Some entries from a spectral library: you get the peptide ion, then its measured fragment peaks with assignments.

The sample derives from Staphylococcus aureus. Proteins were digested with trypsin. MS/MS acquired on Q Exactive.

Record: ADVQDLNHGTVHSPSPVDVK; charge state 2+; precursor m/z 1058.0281
312.154 15 internal PVD
343.161 10 internal DVQ
361.207 16 y3
557.330 39 y5
741.414 57 y7
756.352 13 b7
793.916 16 y15²⁺
828.446 40 y8
851.930 15
865.412 12 a8
893.406 27 b8
915.671 11
915.953 11
936.525 11
956.487 18 y18-NH3²⁺
964.993 40 y18²⁺
976.468 11 b19-NH3²⁺
1040.517 11
1049.018 27 precursor-H2O²⁺
1051.480 11 b10
1150.544 15 b11
1166.625 12
1222.636 40 y12
1287.607 36 b12
1356.634 13 b13-H2O
1359.707 12 y13
1374.639 27 b13
1432.850 11
1473.739 18 y14
1540.709 14 b15-H2O
1587.824 32
1641.257 13
1683.814 10
1754.840 11 b17
1851.871 18 b18-H2O
1869.868 100 b18
1929.985 98
1968.937 27 b19
2037.207 12
2098.031 83
Confidence in the match: firm